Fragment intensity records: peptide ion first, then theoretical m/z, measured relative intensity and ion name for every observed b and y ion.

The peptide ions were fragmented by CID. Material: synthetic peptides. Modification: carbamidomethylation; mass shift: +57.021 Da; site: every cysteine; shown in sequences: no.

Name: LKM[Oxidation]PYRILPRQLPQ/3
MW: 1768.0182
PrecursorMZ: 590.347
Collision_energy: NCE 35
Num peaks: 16
242.19 60 b2
244.13 50 y2
325.17 20 b5++
389.22 40 b3
426.26 20 y7++
459.77 20 b7++
482.80 20 y8++
516.31 110 b8++
642.88 10 b10++
690.91 480 y11++
706.91 10 b11++
738.43 90 y6
763.46 190 b12++
764.43 999 y12++
811.98 20 b13++
828.47 40 y13++

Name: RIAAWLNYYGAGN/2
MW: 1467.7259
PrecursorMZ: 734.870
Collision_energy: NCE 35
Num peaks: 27
261.12 58 y3
270.19 58 b2
318.14 174 y4
341.23 101 b3
356.22 29 b6++
412.27 246 b4
413.24 72 b7++
481.20 405 y5
494.77 87 b8++
576.30 159 b9++
598.35 695 b5
604.81 507 b10++
640.33 898 b11++
644.27 348 y6
668.84 984 b12++
711.43 767 b6
758.31 232 y7
825.47 449 b7
871.39 319 y8
988.54 999 b8
1057.47 203 y9
1128.51 87 y10
1151.60 984 b9
1199.55 72 y11
1208.62 203 b10
1279.66 174 b11
1336.68 58 b12

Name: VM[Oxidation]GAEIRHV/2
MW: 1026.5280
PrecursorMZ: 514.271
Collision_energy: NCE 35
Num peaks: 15
247.11 135 b2
255.15 40 y2
304.13 54 b3
375.17 54 b4
391.22 67 y7++
411.25 149 y3
455.73 297 b8++
464.74 999 y8++
504.21 122 b5
524.33 122 y4
617.30 27 b6
653.37 149 y5
724.41 40 y6
773.40 54 b7
781.43 635 y7

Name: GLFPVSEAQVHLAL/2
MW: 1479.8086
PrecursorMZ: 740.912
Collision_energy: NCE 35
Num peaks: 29
316.22 10 y3
318.18 70 b3
415.23 30 b4
440.75 10 y8++
453.28 110 y4
484.26 20 y9++
514.30 70 b5
533.80 10 y10++
552.35 80 y5
582.32 999 y11++
583.30 639 b11++
601.33 110 b6
639.85 70 b12++
655.86 829 y12++
675.36 979 b13++
680.41 150 y6
712.40 100 y13++
730.38 50 b7
751.45 110 y7
801.41 110 b8
880.49 110 y8
929.47 60 b9
967.52 310 y9
1028.54 110 b10
1066.59 40 y10
1163.64 549 y11
1165.60 60 b11
1278.68 20 b12
1310.71 10 y12

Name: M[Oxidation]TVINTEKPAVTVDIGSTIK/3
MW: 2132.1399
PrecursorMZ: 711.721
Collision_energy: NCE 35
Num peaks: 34
249.09 120 b2
348.16 140 b3
416.74 10 y8++
448.28 70 y4
461.24 90 b4
467.24 40 b8++
505.30 120 y5
516.80 20 y10++
551.28 20 b10++
575.29 50 b5
600.82 320 b11++
618.38 130 y6
651.34 80 b12++
664.89 100 y13++
676.33 60 b6
700.88 190 b13++
729.41 50 y14++
733.41 300 y7
758.39 90 b14++
779.94 110 y15++
805.38 90 b7
814.93 40 b15++
832.48 170 y8
836.96 539 y16++
843.44 50 b16++
886.96 20 b17++
893.50 999 y17++
933.47 350 b8
937.48 20 b18++
943.04 380 y18++
993.56 70 y19++
1032.59 60 y10
1103.63 30 y11
1200.63 120 b11

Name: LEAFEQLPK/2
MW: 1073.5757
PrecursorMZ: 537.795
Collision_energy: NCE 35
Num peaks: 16
243.13 297 b2
244.17 162 y2
314.17 81 b3
357.25 54 y3
416.73 27 y7++
461.24 40 b4
481.25 27 y8++
485.31 67 y4
590.28 27 b5
614.35 162 y5
718.34 40 b6
761.42 216 y6
831.42 162 b7
832.46 999 y7
928.48 13 b8
961.50 40 y8

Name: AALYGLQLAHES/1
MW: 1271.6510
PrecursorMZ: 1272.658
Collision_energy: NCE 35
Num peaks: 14
372.15 10 y3
443.19 10 y4
556.27 40 y5
589.33 40 b6
684.33 20 y6
717.39 60 b7
797.42 30 y7
830.48 120 b8
854.44 80 y8
901.51 170 b9
1017.50 80 y9
1038.57 490 b10
1130.58 70 y10
1167.62 999 b11

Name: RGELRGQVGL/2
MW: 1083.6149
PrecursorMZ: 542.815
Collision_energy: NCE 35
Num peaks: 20
189.12 130 y2
214.13 87 b2
288.19 130 y3
306.68 174 b5++
315.19 304 y6++
335.19 87 b6++
343.17 739 b3
399.22 217 b7++
436.25 43 y8++
448.76 130 b8++
456.26 217 b4
473.27 87 y5
477.27 608 b9++
612.36 130 b5
629.37 217 y6
669.38 43 b6
742.46 999 y7
797.44 261 b7
871.50 174 y8
928.52 521 y9

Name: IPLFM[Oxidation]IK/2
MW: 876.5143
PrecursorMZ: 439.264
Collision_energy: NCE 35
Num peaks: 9
211.14 50 b2
324.23 10 b3
334.20 30 y5++
382.72 999 y6++
407.23 50 y3
554.30 70 y4
667.38 170 y5
731.42 10 b6
764.44 140 y6

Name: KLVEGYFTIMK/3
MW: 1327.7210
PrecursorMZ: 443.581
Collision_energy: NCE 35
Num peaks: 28
147.11 140 y1
235.65 35 b4++
242.19 53 b2
246.65 123 y4++
264.16 35 b5++
278.15 158 y2
320.18 841 y5++
341.25 88 b3
345.69 438 b6++
391.24 280 y3
401.71 140 y6++
419.23 456 b7++
430.22 140 y7++
470.30 403 b4
492.29 771 y4
494.74 35 y8++
526.29 193 b9++
527.32 666 b5
544.28 105 y9++
591.82 315 b10++
600.82 70 y10++
639.35 999 y5
690.38 648 b6
802.42 35 y6
837.45 88 b7
859.44 18 y7
938.50 35 b8
1051.58 35 b9

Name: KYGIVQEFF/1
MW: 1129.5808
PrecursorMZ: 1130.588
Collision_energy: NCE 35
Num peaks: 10
462.27 70 b4
561.34 280 b5
570.26 30 y4
669.32 20 y5
689.40 150 b6
782.41 20 y6
818.44 470 b7
839.43 30 y7
965.51 999 b8
1002.49 130 y8

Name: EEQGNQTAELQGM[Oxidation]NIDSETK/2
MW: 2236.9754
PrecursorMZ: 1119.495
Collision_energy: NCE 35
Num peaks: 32
377.20 10 y3
464.24 120 y4
558.22 20 b5
579.26 230 y5
686.27 30 b6
692.35 60 y6
787.32 30 b7
806.39 250 y7
840.89 60 y15++
858.36 70 b8
897.91 20 y16++
926.42 90 y17++
953.42 110 y8
987.40 130 b9
990.45 140 y18++
1010.45 999 y9
1100.49 140 b10
1138.50 260 y10
1228.54 210 b11
1251.59 500 y11
1285.57 20 b12
1380.63 470 y12
1432.60 50 b13
1451.67 270 y13
1546.64 20 b14
1552.72 230 y14
1659.73 60 b15
1680.77 30 y15
1774.75 50 b16
1794.82 10 y16
1851.84 40 y17
1990.83 30 b18